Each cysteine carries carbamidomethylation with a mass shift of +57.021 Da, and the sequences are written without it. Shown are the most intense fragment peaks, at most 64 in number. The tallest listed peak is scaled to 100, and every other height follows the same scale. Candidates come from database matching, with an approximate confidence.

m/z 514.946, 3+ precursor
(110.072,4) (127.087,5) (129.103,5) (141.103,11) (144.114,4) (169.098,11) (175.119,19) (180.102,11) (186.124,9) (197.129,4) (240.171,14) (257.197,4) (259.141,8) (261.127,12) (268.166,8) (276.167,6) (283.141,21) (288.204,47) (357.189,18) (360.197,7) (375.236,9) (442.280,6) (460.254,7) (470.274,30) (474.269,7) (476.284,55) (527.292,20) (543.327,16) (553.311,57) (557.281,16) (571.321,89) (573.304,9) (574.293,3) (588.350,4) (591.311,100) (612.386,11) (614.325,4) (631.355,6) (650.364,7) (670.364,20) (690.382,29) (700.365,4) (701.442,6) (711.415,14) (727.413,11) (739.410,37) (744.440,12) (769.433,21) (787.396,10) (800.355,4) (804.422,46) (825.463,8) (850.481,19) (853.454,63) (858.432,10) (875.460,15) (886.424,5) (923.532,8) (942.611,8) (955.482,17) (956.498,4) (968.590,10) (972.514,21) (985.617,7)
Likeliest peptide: RAEITPANVDTVTR (0.99)
Modifications: none | Share of listed intensity explained: 68% | Bonds covered: 11 of 13 | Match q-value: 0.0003 | Source protein: 2,3,4,5-tetrahydropyridine-2,6-dicarboxylate N-succinyltransferase (dapD, A0A330G958) | Protein positions: 15-28 | Protein's organism: Enterobacter cloacae
Peaks accounted for:
  141.103 int. PA-CO
  169.098 int. PA
  175.119 y1
  259.141 y2-NH3
  276.167 y2
  283.141 int. PAN
  357.189 b3
  375.236 y3
  442.280 a4
  470.274 b4
  476.284 y4
  543.327 a5
  553.311 b5-H2O
  571.321 b5
  573.304 y5-H2O
  591.311 y5
  650.364 b6-H2O
  690.382 y6
  711.415 a7
  739.410 b7
  787.396 y7-NH3
  804.422 y7
  825.463 a8
  853.454 b8
  858.432 y8-NH3
  875.460 y8
  955.482 y9-NH3
  972.514 y9

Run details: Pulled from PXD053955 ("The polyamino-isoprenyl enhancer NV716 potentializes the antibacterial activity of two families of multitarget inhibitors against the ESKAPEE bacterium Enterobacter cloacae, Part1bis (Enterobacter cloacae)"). The sample is from Enterobacter cloacae. Experimental condition: strain: ATCC 23355; material: cell lysate; extract: streptavidin enrichment of click-labelled proteins. Digestion protease: trypsin. Acquisition instrument: Q Exactive Plus. Charge deconvolution was applied to those fragments whose charge was readable.